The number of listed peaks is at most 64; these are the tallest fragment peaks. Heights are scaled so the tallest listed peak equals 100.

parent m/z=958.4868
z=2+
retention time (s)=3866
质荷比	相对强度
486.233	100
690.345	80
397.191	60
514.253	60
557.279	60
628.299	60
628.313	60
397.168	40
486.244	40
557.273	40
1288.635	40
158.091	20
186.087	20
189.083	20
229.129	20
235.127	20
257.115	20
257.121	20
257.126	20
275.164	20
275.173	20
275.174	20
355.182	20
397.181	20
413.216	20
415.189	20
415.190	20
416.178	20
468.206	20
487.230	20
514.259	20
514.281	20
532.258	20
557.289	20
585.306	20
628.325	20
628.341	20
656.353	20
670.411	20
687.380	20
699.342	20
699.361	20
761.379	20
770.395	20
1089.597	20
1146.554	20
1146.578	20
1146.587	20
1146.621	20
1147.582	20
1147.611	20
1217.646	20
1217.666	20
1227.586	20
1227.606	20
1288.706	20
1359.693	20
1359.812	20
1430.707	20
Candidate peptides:
  [Carbamyl]-AAATGAAAAAGSQLASAQEAGK (90%)
Calculated mass: 1914.9395 Da; Mass error: +10.2 ppm; Share of listed intensity explained: 40%; Backbone bonds with an ion: 11 of 21; Organism: Chlamydomonas reinhardtii; Stretches of unproven order: A1-A2, T4-G5, G11-L14, S16-E19, A20-K22
Fragment assignments:
a2: 158.091
b2: 186.087
a3: 229.129
b3: 257.126
y3: 275.173
b5-H2O: 397.181
b5: 415.190
int(SAQE): 416.178
b6: 486.233
y5-H2O: 514.259
b7: 557.273
y6-H2O: 585.306
b8: 628.299
y7: 690.345
b9: 699.342
y8: 761.379
y12: 1146.578
y12 M+1: 1147.582
y14: 1288.635
y15: 1359.693
y16: 1430.707

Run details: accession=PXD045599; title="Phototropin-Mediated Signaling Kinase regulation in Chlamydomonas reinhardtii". Sample from Chlamydomonas reinhardtii. Phosphoproteomics of Chlamydomonas reinhardtii wild type and phototropin mutant cells to find kinases in the phototropin signaling pathway. Cells were dark acclimated and then exposed to blue light. Enzymatic digestion was performed using trypsin. The measurements were made on TripleTOF 5600.